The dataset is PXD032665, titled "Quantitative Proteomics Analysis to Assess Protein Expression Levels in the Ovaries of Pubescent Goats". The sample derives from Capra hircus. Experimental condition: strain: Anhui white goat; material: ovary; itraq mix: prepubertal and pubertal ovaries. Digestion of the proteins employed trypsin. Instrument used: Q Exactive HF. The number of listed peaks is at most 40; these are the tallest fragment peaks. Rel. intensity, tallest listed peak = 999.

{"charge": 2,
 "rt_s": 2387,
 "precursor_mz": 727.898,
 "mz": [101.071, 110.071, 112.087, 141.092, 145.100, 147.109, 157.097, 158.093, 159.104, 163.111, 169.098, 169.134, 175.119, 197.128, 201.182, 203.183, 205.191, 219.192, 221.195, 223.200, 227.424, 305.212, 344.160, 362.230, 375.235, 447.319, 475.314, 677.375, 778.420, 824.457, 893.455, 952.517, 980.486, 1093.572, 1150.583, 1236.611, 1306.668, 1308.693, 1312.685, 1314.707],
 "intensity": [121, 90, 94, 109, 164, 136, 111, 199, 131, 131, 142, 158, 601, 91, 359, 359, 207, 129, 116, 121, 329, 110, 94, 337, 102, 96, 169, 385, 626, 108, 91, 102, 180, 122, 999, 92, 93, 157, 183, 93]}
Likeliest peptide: (itraq8)-GLSDFQQSLR
ID confidence: 99%
Modified residues: an iTRAQ 8-plex tag on the N-terminus
Chemical formula: C56[13C]7H103N18[15N]O20
Calculated mass: 1453.7832 Da
Intensity explained: 55%
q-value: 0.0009
Order not shown by the fragments: S8-L9
Interpreted peaks: 101.071 imm. Q; 112.087 imm. R-17; 158.093 y1-17; 175.119 y1; 305.212 cleaved tag; 362.230 b1; 375.235 y3; 447.319 a2; 475.314 b2; 677.375 b4; 778.420 y6; 824.457 b5; 893.455 y7; 952.517 b6; 980.486 y8; 1093.572 y9; 1150.583 b8-17